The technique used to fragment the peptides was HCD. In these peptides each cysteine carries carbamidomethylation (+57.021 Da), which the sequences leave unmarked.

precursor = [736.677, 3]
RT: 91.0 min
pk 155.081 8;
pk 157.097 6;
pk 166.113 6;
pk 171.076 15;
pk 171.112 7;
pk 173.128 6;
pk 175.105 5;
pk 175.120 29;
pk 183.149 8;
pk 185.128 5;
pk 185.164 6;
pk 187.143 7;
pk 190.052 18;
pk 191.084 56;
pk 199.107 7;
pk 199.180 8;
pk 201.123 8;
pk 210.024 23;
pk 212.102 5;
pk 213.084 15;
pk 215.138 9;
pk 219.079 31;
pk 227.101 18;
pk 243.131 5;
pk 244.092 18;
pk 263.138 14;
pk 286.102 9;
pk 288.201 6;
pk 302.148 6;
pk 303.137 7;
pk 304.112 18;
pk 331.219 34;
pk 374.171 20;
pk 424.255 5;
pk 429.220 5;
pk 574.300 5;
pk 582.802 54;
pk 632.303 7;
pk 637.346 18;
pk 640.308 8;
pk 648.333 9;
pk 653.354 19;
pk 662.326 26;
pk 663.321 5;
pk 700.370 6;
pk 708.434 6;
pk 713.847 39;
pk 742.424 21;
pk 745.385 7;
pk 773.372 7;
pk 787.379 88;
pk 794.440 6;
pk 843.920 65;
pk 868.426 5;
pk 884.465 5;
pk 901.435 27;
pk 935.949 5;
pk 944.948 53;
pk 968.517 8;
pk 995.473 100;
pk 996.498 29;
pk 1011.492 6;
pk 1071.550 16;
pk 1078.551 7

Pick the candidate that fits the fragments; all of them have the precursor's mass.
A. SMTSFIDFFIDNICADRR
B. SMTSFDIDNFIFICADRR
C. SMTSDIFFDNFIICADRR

The answer is C. Series b and y, matched ions: 9 for A, 8 for B and 12 for C.

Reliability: high, 99%
Peak annotations: y2++ = 166.113, y1 = 175.120, a2 = 191.084, b2 = 219.079, internal TSD-H2O = 286.102, internal TSD = 304.112, y2 = 331.219, y3-NH3 = 429.220, y9++ = 582.802, y10++ = 640.308, y11++ = 713.847, y6-NH3 = 773.372, y12++ = 787.379, y13++ = 843.920, y14++ = 901.435, y15-H2O++ = 935.949, y15++ = 944.948, y16++ = 995.473